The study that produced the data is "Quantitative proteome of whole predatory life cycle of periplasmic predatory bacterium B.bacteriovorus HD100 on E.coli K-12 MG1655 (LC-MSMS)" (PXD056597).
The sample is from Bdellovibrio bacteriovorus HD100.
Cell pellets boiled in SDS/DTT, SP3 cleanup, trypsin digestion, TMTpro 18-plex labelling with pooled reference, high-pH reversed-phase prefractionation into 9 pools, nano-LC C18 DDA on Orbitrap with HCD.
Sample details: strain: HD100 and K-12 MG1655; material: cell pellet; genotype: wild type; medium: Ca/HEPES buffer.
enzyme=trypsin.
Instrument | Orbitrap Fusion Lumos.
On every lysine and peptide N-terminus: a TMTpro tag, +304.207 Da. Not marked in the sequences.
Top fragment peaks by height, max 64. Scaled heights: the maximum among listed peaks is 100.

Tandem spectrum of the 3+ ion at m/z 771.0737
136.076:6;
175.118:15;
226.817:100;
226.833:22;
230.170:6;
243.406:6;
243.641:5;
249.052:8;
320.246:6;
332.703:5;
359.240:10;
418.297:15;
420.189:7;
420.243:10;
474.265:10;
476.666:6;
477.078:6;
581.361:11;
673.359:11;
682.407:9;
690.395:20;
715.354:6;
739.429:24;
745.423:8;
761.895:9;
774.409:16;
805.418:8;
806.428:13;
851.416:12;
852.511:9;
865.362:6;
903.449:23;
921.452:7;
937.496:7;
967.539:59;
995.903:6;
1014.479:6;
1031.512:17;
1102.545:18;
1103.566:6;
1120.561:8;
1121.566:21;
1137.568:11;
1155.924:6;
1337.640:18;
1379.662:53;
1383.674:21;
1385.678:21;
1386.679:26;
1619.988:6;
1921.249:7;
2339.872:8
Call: IYTGLDLEAQETAQDALR (0.99)
Chemical formula: C94[13C]7H164N24[15N]2O35
Monoisotopic mass: 2310.2028 Da
Intensity explained: 34%
Backbone bonds with an ion: 14 of 17
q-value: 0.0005
Source protein: Penicillin-binding protein 1B (mrcB, Q6MI27)
Species: Bdellovibrio bacteriovorus
Residues the ladder does not order: L7-E8, A13-Q14, A16-L17
Assignments:
136.076:6 "Y immonium";
175.118:15 "y1";
226.817:100 "n/a";
226.833:22 "n/a";
230.170:6 "n/a";
243.406:6 "n/a";
243.641:5 "n/a";
249.052:8 "n/a";
320.246:6 "n/a";
332.703:5 "n/a";
359.240:10 "y3";
418.297:15 "b1";
420.189:7 "n/a";
420.243:10 "n/a";
474.265:10 "y4";
476.666:6 "n/a";
477.078:6 "n/a";
581.361:11 "b2";
673.359:11 "y6";
682.407:9 "b3";
690.395:20 "n/a";
715.354:6 "n/a";
739.429:24 "b4";
745.423:8 "n/a";
761.895:9 "n/a";
774.409:16 "y7";
805.418:8 "n/a";
806.428:13 "n/a";
851.416:12 "n/a";
852.511:9 "b5";
865.362:6 "n/a";
903.449:23 "y8";
921.452:7 "n/a";
937.496:7 "n/a";
967.539:59 "b6";
995.903:6 "n/a";
1014.479:6 "y9-NH3";
1031.512:17 "y9";
1102.545:18 "y10";
1103.566:6 "n/a";
1120.561:8 "n/a";
1121.566:21 "n/a";
1137.568:11 "n/a";
1155.924:6 "n/a";
1337.640:18 "n/a";
1379.662:53 "n/a";
1383.674:21 "n/a";
1385.678:21 "n/a";
1386.679:26 "n/a";
1619.988:6 "n/a";
1921.249:7 "n/a";
2339.872:8 "n/a"
Looks chimeric with: DSLDDAISMLR, charge 2, m/z 770.40; its peaks: y6 at 690.395; y7 at 805.418; y10 at 1120.561; b8 at 1121.566